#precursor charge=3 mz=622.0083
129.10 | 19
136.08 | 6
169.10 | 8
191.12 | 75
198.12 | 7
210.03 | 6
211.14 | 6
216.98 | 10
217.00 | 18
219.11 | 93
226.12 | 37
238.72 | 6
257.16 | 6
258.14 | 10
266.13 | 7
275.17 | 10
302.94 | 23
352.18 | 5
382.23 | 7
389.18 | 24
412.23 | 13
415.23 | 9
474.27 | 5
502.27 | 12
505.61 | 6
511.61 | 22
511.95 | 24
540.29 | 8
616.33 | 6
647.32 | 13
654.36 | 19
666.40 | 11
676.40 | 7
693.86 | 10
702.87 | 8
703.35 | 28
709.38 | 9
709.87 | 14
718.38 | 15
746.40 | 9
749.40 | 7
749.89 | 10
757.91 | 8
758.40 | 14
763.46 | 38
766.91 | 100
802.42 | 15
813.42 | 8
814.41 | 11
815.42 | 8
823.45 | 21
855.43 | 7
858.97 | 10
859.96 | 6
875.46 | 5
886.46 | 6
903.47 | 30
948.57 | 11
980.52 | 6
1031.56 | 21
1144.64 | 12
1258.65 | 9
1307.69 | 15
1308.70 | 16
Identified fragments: 275.17 [y2]; 412.23 [y3]; 540.29 [y4]; 703.35 [y5]; 352.18 [y5++]; 802.42 [y6]; 903.47 [y7]; 1031.56 [y8]; 1144.64 [y9]; 1307.69 [y10]; 654.36 [y10++]; 718.38 [y11++]; 766.91 [y12++]; 511.61 [y12+++]; 823.45 [y13++]; 858.97 [y14++]; 219.11 [b2]; 129.10 [y1-H2O]; 257.16 [y2-H2O]; 258.14 [y2-NH3]; 709.38 [y11-H2O++]; 709.87 [y11-NH3++]; 757.91 [y12-H2O++]; 758.40 [y12-NH3++]; 191.12 [a2]; 616.33 [precursor-NH3+++]; 198.12 [internal PQ-CO]; 211.14 [internal LP]; 226.12 [internal PQ]; 266.13 [internal QH]; 389.18 [internal PQY]; 502.27 [internal LPQY]; 136.08 [imm(Y)]; 511.95 [y12+++ 13C]; 1308.70 [y10 13C]
Rank 1: FALPQYLKTVYQHQK, 0.99
Modifications: none | Formula: C89H134N22O22 | Matched intensity: 72% | Bond coverage: 13 of 14 | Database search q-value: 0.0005 | Taxon: Bos taurus

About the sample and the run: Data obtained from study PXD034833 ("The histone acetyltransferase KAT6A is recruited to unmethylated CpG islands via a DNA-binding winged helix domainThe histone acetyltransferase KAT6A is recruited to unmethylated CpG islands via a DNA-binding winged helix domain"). The sample originates from Homo sapiens. Sample details: strain: HEK293; material: cells; extract: FLAG immunoprecipitation. The peptides come from proteins digested with trypsin. Spectra from Q Exactive HF, fragmentation method HCD.